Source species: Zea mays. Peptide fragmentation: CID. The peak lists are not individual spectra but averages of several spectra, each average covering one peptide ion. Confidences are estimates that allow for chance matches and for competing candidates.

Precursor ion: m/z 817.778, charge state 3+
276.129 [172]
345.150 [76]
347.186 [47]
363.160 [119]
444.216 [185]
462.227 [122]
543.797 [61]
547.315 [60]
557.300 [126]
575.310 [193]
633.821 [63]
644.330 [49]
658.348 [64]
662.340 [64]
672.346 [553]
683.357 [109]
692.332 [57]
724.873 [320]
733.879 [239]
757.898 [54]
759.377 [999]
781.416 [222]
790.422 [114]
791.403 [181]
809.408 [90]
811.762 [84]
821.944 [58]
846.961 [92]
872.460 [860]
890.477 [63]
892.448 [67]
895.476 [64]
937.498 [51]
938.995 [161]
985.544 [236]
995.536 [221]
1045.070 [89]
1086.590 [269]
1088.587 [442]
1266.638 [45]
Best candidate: FQSVISFKPTMVTILSPEVAEK, 0.99
Modified residues: none; Chemical formula: C113H183N25O33S; Backbone bonds with an ion: 15 of 21; Order not shown by the fragments: F1-Q2, P9-M11, E18-V19, A20-K22
Identified fragments:
276.129 [172] "b(2)"
345.150 [76] "b(3)-H2O"
347.186 [47] "y(3)"
363.160 [119] "b(3)"
444.216 [185] "b(4)-H2O"
462.227 [122] "b(4)"
543.797 [61] "y(10)^2+"
547.315 [60] "a(5)"
557.300 [126] "b(5)-H2O"
575.310 [193] "b(5)"
633.821 [63] "b(11)^2+"
644.330 [49] "b(6)-H2O"
658.348 [64] "unassigned"
662.340 [64] "b(6)"
672.346 [553] "y(6)"
683.357 [109] "b(12)^2+"
692.332 [57] "unassigned"
724.873 [320] "b(13)-H2O^2+"
733.879 [239] "b(13)^2+"
757.898 [54] "y(14)^2+"
759.377 [999] "y(7)"
781.416 [222] "b(14)-H2O^2+"
790.422 [114] "b(14)^2+"
791.403 [181] "b(7)-H2O"
809.408 [90] "b(7)"
811.762 [84] "precursor-H2O^3+"
821.944 [58] "y(15)^2+"
846.961 [92] "b(15)^2+"
872.460 [860] "y(8)"
890.477 [63] "b(16)^2+"
892.448 [67] "unassigned"
895.476 [64] "y(16)^2+"
937.498 [51] "b(8)"
938.995 [161] "b(17)^2+"
985.544 [236] "y(9)"
995.536 [221] "y(18)^2+"
1045.070 [89] "y(19)^2+"
1086.590 [269] "y(10)"
1088.587 [442] "unassigned"
1266.638 [45] "b(11)"